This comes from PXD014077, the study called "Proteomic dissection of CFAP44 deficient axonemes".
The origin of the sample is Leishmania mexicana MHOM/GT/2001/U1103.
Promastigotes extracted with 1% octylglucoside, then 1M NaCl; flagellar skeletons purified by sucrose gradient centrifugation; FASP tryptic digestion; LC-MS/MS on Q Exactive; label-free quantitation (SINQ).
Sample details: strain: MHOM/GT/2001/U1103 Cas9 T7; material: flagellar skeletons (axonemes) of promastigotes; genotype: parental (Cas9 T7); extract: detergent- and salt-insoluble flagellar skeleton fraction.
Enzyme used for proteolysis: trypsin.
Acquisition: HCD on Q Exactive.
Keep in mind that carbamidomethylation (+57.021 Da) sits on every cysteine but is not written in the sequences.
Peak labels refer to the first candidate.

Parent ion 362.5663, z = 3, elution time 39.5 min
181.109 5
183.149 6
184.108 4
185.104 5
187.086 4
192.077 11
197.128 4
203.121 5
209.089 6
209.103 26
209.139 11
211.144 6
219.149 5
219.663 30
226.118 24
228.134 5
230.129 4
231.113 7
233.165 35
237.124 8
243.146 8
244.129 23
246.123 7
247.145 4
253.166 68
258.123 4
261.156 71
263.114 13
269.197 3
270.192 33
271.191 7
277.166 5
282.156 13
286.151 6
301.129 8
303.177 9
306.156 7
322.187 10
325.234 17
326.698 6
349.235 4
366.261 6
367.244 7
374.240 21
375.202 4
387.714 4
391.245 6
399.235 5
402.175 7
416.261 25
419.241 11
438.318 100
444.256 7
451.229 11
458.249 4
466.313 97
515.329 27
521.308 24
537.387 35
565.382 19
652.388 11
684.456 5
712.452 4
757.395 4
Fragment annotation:
261.16 → y2 +NK
374.24 → y3 +I
521.31 → y4 +F
270.19 → b2 +IR
367.24 → b3 +P
466.31 → b4 +V
565.38 → b5 +V
712.45 → b6 +F
243.15 → y2-H2O
244.13 → y2-NH3
253.17 → b2-NH3
349.24 → b3-H2O
438.32 → a4
537.39 → a5
684.46 → a6
375.20 → internal FIN
Best match: IRPVVFINK (confidence 0.99)
Mods: none | Precursor mass error: +1.3 ppm | Share of listed intensity explained: 53% | Backbone bonds with an ion: 6 of 8 | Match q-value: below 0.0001 | Protein's organism: Leishmania mexicana | Precursor neutral mass: 1084.677 Da